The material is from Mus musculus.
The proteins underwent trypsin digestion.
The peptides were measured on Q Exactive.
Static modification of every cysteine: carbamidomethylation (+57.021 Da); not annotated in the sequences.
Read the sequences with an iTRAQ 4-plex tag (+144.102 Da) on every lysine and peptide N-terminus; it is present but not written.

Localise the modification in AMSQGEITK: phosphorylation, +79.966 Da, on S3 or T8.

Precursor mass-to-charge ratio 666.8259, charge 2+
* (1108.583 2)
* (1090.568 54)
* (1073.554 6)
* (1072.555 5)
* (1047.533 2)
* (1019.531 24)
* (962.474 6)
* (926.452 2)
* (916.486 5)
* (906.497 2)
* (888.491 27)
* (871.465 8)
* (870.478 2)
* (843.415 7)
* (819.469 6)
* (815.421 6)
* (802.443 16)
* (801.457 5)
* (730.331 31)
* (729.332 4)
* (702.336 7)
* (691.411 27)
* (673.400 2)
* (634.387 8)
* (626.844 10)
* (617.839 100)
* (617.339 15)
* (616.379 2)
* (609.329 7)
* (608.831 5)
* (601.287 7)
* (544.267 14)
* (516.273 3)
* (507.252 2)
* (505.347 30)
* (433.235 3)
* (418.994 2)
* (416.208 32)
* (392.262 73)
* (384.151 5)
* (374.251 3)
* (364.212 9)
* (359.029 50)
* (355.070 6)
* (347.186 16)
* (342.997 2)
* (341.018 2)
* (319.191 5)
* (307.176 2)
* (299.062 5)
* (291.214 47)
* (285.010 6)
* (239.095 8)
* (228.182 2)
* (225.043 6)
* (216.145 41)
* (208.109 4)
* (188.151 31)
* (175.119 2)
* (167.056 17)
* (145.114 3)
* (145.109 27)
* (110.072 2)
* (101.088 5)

It is on S3, making the peptide AMS(+79.97)QGEITK. The ions y2+ at 392.262, y3+ at 505.347 and y5+ at 691.411 fit S3 and not T8.

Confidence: very high
Fragment assignments: 145.109 is intact tag | 188.151 is a1+ | 216.145 is b1+ | 291.214 is y1+ | 319.191 is a2+ | 347.186 is b2+ | 374.251 is y2-H2O+ | 392.262 is y2+ | 416.208 is b3-H3PO4+ | 505.347 is y3+ | 544.267 is b4-H3PO4+ | 601.287 is b5-H3PO4+ | 616.379 is y4-H2O+ | 617.839 is precursor-H3PO4++ | 634.387 is y4+ | 673.400 is y5-H2O+ | 691.411 is y5+ | 730.331 is b6-H3PO4+ | 801.457 is y6-H2O+ | 802.443 is y6-NH3+ | 819.469 is y6+ | 843.415 is b7-H3PO4+ | 888.491 is y7-H3PO4+ | 1019.531 is y8-H3PO4+